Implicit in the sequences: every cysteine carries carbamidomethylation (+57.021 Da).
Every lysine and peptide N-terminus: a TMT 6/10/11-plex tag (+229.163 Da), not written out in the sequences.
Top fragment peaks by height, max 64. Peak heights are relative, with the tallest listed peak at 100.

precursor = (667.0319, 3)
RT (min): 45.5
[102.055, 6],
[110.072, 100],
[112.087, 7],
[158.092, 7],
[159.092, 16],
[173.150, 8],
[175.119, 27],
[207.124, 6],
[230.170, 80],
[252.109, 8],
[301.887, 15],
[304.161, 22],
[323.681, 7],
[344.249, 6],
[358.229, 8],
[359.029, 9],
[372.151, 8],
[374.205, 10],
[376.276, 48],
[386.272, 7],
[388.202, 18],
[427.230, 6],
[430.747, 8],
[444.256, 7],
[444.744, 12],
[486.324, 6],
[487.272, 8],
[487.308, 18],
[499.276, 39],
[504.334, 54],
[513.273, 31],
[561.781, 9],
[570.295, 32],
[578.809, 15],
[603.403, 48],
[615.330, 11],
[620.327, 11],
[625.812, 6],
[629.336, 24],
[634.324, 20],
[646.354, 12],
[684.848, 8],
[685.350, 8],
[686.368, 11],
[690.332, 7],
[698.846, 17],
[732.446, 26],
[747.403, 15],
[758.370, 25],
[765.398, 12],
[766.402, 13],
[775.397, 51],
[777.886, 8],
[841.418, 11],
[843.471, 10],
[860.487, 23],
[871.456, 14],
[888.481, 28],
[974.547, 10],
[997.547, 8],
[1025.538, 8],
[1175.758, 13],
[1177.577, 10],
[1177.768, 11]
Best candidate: RMEELHNQEVQK (prob. 0.99)
Mods: only the fixed ones | Formula: C79[13C]8H145N23[15N]2O26S | Precursor error: +0.8 ppm | Explained intensity: 68% | Backbone bonds with an ion: 10 of 11 | Protein: Non-POU domain-containing octamer-binding protein (Nono, Q99K48) | Residues: 327-338 | Taxon: Mus musculus | Measured neutral mass: 1998.074 Da
Identified fragments:
  110.07 immonium H
  230.17 cleaved tag
  504.33 y2
  775.40 b4
  603.40 y3
  376.28 y1
  570.30 b7²⁺
  513.27 b6²⁺
  888.48 b5
  732.45 y4
  758.37 b4-NH3
  860.49 a5
  634.32 b8²⁺
  388.20 b4²⁺
  487.31 y2-NH3
  698.85 b9²⁺
  747.40 a4
  871.46 b5-NH3
  444.74 b5²⁺
  646.35 b3
  843.47 y5-NH3
  974.55 y6
  561.78 b7-NH3²⁺
  1025.54 b6
  372.15 internal-NQE
  252.11 internal-HN
  997.55 a6
  690.33 b9-NH3²⁺
  323.68 b3²⁺
  386.27 b1
  112.09 immonium R-NH3
  486.32 y2-H2O
  625.81 b8-NH3²⁺
  102.06 immonium E

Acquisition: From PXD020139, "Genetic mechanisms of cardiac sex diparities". The specimen is from Mus musculus. Sample details: material: heart; mixed conditions: sexes and strains or genotypes in one TMT set; fraction: 3. Peptides were generated by digestion with trypsin. Fragment spectra were generated by HCD and measured on Q Exactive HF.